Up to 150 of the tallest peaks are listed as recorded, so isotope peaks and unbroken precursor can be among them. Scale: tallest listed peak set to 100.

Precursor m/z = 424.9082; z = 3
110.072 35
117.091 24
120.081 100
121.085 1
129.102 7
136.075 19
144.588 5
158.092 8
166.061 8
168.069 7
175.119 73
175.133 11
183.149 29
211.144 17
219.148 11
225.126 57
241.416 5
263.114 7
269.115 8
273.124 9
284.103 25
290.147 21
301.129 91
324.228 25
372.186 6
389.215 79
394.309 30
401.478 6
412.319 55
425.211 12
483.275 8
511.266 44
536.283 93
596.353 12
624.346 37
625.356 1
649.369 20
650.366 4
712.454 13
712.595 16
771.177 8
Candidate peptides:
1. YHPILLFVDR	almost certain, 99%
Modified residues: none
Chemical formula: C62H93N15O14
Calculated monoisotopic mass: 1271.7026 Da
Mass error: +0.1 ppm
Share of listed intensity explained: 68%
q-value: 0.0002
Protein match: Cytochrome P450 9e2 (410492, A0A7M7GTV9)
Stretches of unproven order: Y1-H2, P3-I4
Peak identities: y1+ (175.119), y2+ (290.147), y3+ (389.215), y4+ (536.283), y5+ (649.369), b2+ (301.129), b4+ (511.266), b5+ (624.346), y1-NH3+ (158.092), y3-NH3+ (372.186), a5+ (596.353), int(PI-CO) (183.149), int(PI) (211.144), int(PIL) (324.228), H immonium (110.072), F immonium (120.081), Y immonium (136.075), F immonium iso1 (121.085)

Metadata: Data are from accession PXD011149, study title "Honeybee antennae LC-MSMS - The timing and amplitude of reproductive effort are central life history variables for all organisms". Material from Apis mellifera was analysed. The digest was prepared with trypsin. The instrument used was Q Exactive.